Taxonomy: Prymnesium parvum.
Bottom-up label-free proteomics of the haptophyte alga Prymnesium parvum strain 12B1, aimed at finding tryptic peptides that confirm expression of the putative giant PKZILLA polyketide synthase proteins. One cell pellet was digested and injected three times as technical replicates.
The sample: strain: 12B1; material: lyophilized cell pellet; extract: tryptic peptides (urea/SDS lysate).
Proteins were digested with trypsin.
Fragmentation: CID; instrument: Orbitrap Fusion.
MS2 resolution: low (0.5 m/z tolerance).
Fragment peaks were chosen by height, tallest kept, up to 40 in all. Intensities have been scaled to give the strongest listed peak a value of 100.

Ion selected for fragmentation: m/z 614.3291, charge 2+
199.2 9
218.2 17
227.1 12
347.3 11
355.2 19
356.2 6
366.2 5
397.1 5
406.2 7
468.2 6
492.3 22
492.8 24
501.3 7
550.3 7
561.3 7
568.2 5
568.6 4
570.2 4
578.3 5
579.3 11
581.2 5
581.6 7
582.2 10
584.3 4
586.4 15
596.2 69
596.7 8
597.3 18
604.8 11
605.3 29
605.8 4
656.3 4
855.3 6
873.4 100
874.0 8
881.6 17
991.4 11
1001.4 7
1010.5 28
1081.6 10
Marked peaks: 218.2 y2, 347.3 y3, 873.4 y8, 1001.4 y9, 227.1 b2, 355.2 b3, 881.6 b8, 1010.5 b9, 1081.6 b10, 492.3 y9-H2O²⁺, 199.2 a2, 605.3 parent-H2O²⁺, 356.2 b3 13C
Rank 1: LLQPEKGDEAK
Posterior probability: 99%
Chemical formula: C53H90N14O19; Monoisotopic mass: 1226.6507 Da; Matched intensity: 51%; Bonds covered: 5 of 10; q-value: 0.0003; Source protein: Uncharacterized protein (AB1Y20_003908, A0AB34J558); Residues whose order the peaks leave open: P4-D8